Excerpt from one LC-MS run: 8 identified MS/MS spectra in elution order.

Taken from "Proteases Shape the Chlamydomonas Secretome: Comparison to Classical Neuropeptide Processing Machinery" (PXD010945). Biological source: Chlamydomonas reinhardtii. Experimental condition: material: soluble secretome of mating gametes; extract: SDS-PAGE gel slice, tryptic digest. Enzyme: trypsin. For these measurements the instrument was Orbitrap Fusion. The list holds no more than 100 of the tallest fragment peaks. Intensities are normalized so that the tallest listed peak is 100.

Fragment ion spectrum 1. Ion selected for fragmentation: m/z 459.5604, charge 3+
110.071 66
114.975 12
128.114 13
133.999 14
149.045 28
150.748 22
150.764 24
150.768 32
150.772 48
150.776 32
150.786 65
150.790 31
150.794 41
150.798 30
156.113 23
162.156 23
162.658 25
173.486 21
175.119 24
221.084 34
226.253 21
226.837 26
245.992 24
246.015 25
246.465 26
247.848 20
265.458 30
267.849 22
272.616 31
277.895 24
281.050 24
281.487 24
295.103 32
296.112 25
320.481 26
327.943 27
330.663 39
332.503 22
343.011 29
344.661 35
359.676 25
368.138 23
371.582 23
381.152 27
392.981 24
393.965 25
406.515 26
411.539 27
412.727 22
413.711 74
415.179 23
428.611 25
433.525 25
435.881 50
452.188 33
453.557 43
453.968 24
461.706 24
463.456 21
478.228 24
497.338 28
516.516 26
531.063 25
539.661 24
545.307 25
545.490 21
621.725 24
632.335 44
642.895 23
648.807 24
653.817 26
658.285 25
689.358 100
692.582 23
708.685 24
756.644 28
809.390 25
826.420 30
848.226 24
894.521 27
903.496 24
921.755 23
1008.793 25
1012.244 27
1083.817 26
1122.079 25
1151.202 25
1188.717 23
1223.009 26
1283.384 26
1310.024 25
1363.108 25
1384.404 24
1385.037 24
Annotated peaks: 689.358 [y7]; 413.711 [y8++]; 110.071 [imm H]; 435.881 [y13+++]; 632.335 [y6]; 453.557 [prec-H2O+++]; 344.661 [b7++]; 452.188 [b5]; 826.420 [y8]; 381.152 [b4]; 809.390 [y8-NH3]; 545.307 [y5]; 175.119 [y1]
Leading candidate: AGDHAVHGSGEALR - almost certain
Mods: none
Molecular formula: C56H89N21O20
Mass error: +0.1 ppm
Share of listed intensity explained: 22%

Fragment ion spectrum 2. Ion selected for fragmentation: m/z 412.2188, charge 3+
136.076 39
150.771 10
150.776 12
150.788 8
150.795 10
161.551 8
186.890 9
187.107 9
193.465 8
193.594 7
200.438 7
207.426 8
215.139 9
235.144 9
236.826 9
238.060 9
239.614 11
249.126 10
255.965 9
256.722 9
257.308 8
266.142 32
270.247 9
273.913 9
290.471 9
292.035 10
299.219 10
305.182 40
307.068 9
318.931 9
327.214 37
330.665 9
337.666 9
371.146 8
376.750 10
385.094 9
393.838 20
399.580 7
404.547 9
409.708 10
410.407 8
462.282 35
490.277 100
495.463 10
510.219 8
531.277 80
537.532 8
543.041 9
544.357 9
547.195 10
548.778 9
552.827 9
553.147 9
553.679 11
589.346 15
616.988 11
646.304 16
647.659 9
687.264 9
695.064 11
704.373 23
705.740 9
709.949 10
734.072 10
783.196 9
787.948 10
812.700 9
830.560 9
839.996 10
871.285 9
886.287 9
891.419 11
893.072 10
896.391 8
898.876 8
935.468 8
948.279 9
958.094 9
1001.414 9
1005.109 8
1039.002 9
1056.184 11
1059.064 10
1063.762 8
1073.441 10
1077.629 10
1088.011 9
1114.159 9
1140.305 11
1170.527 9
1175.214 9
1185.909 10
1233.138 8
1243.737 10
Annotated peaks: 490.277 [b4]; 531.277 [y5]; 305.182 [y3]; 136.076 [imm Y]; 327.214 [b3]; 462.282 [a4]; 266.142 [y5++]; 704.373 [b6]; 646.304 [y6]; 589.346 [b5]; 299.219 [a3]; 187.107 [y2-NH3]
Leading candidate: RAVYVDPETGK - almost certain
Mods: none
Molecular formula: C54H87N15O18
Mass error: -0.6 ppm
Share of listed intensity explained: 36%

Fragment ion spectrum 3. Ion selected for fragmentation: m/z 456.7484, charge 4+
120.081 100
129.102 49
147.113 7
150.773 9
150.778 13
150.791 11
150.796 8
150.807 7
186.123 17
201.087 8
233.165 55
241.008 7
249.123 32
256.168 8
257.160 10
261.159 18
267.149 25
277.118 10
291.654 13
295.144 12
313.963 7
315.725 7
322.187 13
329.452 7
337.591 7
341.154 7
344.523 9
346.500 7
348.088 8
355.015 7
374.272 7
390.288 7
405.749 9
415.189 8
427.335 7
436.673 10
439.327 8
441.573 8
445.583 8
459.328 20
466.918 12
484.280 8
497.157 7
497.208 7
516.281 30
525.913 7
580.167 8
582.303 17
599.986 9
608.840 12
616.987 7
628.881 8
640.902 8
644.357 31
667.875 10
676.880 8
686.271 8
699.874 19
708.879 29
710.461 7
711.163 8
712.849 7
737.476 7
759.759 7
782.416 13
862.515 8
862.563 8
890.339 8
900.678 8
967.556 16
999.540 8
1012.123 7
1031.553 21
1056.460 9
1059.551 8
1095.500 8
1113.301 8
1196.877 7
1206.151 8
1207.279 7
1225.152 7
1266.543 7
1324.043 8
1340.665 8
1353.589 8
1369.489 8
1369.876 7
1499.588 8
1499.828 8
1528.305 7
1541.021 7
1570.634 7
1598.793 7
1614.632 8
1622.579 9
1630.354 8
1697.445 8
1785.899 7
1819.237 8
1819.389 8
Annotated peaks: 120.081 [imm F]; 233.165 [a2]; 129.102 [y1-H2O]; 644.357 [y13++]; 516.281 [y10++]; 708.879 [y14++]; 1031.553 [y10]; 459.328 [y4]; 699.874 [y14-H2O++]; 261.159 [b2]; 967.556 [y10-CH4SO]; 782.416 [y15++]; 608.840 [y12++]; 257.160 [internal-AGK]; 344.523 [y10+++]; 676.880 [y14-CH4SO++]; 1499.828 [y15-CH4SO]; 484.280 [y10-CH4SO++]; 147.113 [y1]
Leading candidate: LFFEAGKPGAM[Oxidation]EAALKK - highly likely
Mods: oxidation on M11
Molecular formula: C84H134N20O23S
Mass error: -0.4 ppm
Share of listed intensity explained: 39%

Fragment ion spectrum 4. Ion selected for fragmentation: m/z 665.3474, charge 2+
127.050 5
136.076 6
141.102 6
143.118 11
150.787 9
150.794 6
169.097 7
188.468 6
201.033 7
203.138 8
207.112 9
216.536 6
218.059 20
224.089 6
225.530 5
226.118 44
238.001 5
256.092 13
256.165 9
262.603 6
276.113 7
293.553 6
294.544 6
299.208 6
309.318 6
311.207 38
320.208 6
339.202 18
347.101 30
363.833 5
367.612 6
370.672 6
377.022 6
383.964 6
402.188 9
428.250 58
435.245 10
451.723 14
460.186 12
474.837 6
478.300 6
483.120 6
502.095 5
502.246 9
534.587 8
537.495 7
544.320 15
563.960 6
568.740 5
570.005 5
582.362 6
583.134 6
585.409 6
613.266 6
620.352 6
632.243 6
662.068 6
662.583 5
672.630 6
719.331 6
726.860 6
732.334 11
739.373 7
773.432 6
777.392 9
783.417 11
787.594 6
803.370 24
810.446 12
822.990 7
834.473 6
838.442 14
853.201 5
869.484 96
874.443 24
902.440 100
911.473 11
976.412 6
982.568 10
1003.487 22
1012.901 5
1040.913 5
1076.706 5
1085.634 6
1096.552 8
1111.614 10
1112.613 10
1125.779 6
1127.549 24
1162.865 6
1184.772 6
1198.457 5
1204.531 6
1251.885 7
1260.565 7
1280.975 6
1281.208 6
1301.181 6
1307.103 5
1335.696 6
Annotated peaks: 902.440 [b8]; 428.250 [y5]; 226.118 [internal-PAG]; 874.443 [a8]; 803.370 [b7]; 1127.549 [b11]; 339.202 [internal-AVPA]; 838.442 [b8-CH4SO]; 451.723 [b8++]; 732.334 [b6]; 402.188 [b7++]; 203.138 [y2]; 739.373 [b7-CH4SO]
Leading candidate: M[Oxidation]RAEIDAVPAGIA - highly likely
Mods: oxidation on M1
Molecular formula: C56H96N16O19S
Mass error: +3.3 ppm
Share of listed intensity explained: 32%

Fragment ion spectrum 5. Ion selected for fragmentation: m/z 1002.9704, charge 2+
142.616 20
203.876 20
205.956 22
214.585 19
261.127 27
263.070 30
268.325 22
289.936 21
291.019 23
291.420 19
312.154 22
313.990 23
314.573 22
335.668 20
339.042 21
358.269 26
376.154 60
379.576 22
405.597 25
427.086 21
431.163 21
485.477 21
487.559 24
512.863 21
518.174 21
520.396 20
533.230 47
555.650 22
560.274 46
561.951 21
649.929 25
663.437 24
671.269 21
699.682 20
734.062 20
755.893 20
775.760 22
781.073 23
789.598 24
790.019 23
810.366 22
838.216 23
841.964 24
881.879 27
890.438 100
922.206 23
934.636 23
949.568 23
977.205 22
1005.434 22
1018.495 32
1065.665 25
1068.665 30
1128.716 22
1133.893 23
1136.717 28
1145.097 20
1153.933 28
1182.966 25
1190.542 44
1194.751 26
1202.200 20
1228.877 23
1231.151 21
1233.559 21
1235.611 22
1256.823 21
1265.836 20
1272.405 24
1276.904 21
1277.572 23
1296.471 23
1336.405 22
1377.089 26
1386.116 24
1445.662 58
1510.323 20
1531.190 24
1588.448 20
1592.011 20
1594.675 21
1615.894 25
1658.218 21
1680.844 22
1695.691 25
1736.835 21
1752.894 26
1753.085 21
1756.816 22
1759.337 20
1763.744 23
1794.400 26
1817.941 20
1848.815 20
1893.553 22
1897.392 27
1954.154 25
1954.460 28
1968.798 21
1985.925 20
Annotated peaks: 890.438 [y7]; 1445.662 [y13]; 533.230 [y4]; 560.274 [b5]; 1190.542 [y10]; 1018.495 [y8]; 1277.572 [y11]; 1756.816 [y16-CH4SO]
Leading candidate: LAIM[Oxidation]DPASGDQPLFNEDR - highly likely
Mods: oxidation on M4
Molecular formula: C85H133N23O31S
Mass error: +0.2 ppm
Share of listed intensity explained: 15%

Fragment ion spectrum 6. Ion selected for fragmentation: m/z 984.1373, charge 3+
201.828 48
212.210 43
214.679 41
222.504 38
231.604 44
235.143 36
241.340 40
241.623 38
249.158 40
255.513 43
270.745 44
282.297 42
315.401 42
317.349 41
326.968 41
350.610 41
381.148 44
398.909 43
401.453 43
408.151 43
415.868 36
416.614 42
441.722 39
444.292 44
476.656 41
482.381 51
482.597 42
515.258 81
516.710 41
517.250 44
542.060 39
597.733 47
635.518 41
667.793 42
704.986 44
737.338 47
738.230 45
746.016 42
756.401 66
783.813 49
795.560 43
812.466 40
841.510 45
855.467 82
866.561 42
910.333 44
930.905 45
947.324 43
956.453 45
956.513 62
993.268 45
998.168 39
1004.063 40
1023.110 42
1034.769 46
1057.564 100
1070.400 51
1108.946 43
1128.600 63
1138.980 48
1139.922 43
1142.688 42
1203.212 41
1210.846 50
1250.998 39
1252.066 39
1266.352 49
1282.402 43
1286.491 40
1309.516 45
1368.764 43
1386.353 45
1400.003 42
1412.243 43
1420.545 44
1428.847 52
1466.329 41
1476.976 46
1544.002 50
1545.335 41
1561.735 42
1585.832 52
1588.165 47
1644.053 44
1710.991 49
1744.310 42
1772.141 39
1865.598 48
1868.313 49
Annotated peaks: 1057.564 [y10]; 855.467 [y8]; 515.258 [y5]; 756.401 [y7]; 1128.600 [y11]; 956.513 [y9]; 737.338 [b15++]
Leading candidate: VGSDGSAELKEDDGIDYAATTVQLPGGER - highly likely
Mods: none
Molecular formula: C123H196N34O50
Mass error: +2.1 ppm
Share of listed intensity explained: 12%

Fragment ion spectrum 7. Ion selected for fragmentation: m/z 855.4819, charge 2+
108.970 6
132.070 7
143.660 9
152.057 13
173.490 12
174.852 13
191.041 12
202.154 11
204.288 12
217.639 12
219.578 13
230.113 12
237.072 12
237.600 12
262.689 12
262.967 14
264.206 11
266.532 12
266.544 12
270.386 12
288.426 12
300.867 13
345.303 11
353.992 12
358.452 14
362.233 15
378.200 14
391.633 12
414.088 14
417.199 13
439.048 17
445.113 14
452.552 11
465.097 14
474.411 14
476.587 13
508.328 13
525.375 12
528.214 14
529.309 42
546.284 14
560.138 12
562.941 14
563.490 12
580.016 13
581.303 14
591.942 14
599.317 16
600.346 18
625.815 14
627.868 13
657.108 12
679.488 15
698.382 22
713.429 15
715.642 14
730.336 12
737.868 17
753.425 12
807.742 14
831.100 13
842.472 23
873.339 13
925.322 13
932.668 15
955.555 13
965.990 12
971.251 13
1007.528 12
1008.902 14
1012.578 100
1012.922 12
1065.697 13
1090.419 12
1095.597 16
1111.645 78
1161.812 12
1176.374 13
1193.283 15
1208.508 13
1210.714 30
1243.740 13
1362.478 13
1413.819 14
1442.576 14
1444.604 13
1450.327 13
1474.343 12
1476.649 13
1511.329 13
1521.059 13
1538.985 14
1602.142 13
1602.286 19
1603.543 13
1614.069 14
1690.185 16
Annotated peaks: 1012.578 [y10]; 1111.645 [y11]; 529.309 [y5]; 1210.714 [y12]; 842.472 [y8]; 698.382 [b8]; 600.346 [y6]; 599.317 [b7]; 713.429 [y7]; 581.303 [b7-H2O]; 955.555 [y9]; 230.113 [b3]
Leading candidate: TAGAAQVVGLELAPSAVR - almost certain
Mods: none
Molecular formula: C74H128N22O24
Mass error: +1.2 ppm
Share of listed intensity explained: 26%

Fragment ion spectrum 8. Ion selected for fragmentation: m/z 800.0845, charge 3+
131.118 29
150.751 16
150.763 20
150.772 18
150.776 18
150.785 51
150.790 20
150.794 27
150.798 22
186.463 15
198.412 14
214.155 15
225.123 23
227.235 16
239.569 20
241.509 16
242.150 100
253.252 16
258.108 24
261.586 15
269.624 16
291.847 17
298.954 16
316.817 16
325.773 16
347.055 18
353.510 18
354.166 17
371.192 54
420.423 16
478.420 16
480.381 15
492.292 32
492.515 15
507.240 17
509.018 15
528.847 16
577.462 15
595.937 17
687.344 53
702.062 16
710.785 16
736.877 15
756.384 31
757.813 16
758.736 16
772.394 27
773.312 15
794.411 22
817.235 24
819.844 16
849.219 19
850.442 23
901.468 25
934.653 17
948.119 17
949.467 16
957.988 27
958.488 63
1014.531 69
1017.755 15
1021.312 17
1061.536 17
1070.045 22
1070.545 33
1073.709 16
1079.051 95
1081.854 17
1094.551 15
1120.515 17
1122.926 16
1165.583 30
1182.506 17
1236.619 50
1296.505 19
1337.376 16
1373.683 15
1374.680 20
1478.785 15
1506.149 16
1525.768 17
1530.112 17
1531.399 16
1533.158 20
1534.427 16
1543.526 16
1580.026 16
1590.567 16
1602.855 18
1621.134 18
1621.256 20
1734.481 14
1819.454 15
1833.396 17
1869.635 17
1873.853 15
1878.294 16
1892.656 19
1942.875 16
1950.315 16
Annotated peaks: 242.150 [b2]; 1079.051 [y21++]; 1014.531 [y20++]; 371.192 [b3]; 687.344 [y13++]; 1236.619 [y12]; 1070.545 [y21-NH3++]; 492.292 [y4]; 756.384 [b7]; 1165.583 [y11]; 957.988 [y19++]; 772.394 [y15++]; 225.123 [b2-NH3]; 850.442 [y17++]; 1070.045 [y21-H2O++]; 794.411 [prec-NH3+++]; 1374.680 [y13 isotope]; 1525.768 [y15-H2O]; 354.166 [b3-NH3]; 949.467 [y19-NH3++]; 736.877 [y14++]; 214.155 [a2]; 1373.683 [y13]; 1094.551 [y10]
Leading candidate: LQELNTGVAVHAASGELTDAFVR - almost certain
Mods: none
Molecular formula: C104H168N30O35
Mass error: +1.2 ppm
Share of listed intensity explained: 37%